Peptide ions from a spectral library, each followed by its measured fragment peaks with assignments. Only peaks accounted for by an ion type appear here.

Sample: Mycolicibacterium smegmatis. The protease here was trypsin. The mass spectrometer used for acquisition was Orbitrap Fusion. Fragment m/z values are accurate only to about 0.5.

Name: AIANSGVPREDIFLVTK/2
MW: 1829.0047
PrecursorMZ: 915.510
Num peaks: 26
120.20 15 imm F
129.15 73 y1-H2O
147.13 45 y1
157.13 47 a2
185.16 45 b2
228.18 12 a3
230.15 26 y2-H2O
248.21 100 y2
256.21 13 b3
329.28 9 y3-H2O
347.26 40 y3
370.25 9 b4
457.28 9 b5
460.35 20 y4
461.28 8 y4 isotope
596.38 10 b7-NH3
607.43 11 y5
612.56 31 b12^2
823.62 14 y15^2
842.70 7 b16^2
1110.61 33 b11
1111.59 19 b11 isotope
1217.77 9 y10
1223.67 21 b12
1224.69 16 b12 isotope
1370.76 21 b13
Estimated confidence: secure